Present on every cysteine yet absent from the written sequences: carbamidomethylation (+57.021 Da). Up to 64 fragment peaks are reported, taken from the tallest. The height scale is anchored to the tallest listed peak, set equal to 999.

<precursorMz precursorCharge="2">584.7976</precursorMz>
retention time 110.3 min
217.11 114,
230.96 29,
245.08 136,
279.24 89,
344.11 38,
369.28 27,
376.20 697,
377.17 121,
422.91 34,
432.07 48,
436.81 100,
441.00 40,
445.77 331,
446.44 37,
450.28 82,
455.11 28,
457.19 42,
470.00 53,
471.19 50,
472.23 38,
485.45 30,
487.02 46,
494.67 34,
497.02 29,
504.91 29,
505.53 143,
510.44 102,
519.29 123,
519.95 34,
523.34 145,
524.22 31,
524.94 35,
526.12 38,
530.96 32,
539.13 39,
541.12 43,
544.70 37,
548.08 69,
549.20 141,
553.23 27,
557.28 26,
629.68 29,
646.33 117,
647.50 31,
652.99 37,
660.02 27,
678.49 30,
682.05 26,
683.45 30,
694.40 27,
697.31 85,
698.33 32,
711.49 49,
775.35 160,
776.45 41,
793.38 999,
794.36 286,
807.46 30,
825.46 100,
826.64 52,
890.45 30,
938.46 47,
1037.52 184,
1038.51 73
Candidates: {"DDLKSSFPFL": "99%"}
PTMs: none
Precursor error: -0.5 ppm
Bonds covered: 7 of 9
Species: Schizosaccharomyces pombe
Stretches of unproven order: none
Interpreted peaks:
  279.24 y2
  344.11 b3
  376.20 y3
  377.17 y3 M+1
  445.77 b8²⁺
  472.23 b4
  519.29 b9²⁺
  523.34 y4
  524.22 y4 M+1
  646.33 b6
  647.50 b6 M+1
  697.31 y6
  698.33 y6 M+1
  775.35 b7-H2O
  793.38 b7
  794.36 b7 M+1
  807.46 y7-H2O
  825.46 y7
  826.64 y7 M+1
  890.45 b8
  938.46 y8
  1037.52 b9
  1038.51 b9 M+1

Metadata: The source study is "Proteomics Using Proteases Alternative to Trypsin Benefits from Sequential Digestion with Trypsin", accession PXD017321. Species sampled: Schizosaccharomyces pombe OY26. Recorded for this sample: strain: oy26; material: whole cell lysate; extract: in-gel digest with AspN. Protease: Asp-N. Note that the data were acquired on LTQ Orbitrap Elite with CID fragmentation. Fragment tolerance: 0.5 m/z.